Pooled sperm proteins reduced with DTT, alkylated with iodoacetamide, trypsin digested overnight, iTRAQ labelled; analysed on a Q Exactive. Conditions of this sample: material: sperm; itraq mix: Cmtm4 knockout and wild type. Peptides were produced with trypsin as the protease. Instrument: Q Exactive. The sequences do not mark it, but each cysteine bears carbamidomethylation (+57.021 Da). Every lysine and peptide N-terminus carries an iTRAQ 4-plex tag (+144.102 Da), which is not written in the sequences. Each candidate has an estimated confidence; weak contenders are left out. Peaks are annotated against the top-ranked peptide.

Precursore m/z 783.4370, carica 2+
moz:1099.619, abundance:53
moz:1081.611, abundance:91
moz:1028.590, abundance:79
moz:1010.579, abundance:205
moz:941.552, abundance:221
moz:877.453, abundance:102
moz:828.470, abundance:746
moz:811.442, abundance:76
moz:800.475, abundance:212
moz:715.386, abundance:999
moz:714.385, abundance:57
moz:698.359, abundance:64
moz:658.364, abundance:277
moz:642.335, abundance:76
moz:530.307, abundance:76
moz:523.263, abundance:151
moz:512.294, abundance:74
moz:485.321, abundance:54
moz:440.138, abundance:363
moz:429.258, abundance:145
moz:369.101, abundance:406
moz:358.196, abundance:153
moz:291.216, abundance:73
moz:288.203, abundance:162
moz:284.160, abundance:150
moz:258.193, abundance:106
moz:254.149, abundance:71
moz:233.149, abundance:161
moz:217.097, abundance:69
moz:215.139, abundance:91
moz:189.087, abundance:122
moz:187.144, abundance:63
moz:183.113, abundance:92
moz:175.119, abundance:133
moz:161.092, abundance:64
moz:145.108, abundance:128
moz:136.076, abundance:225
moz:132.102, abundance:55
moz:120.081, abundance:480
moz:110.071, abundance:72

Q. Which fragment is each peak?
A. y1 +I (132.102), y2 +T (233.149), b1 +L (258.193), b3 +GN (429.258), b4 +T (530.307), b5 +Q (658.364), b6 +G (715.386), b7 +I (828.470), b8 +I (941.552), b9 +S (1028.590), b10 +A (1099.619), y2-H2O (215.139), b4-H2O (512.294), b6-NH3 (698.359), b7-NH3 (811.442), b9-H2O (1010.579), b10-H2O (1081.611), a7 (800.475), internal ST-CO (161.092), internal ST (189.087), immonium F (120.081), tag ion (145.108)

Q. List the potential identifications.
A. LGNTQGIISAFSTI
Certainty: confident, 99%

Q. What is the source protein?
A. ATP synthase peripheral stalk subunit OSCP, mitochondrial (Atp5po, Q9DB20), residues 118 to 131.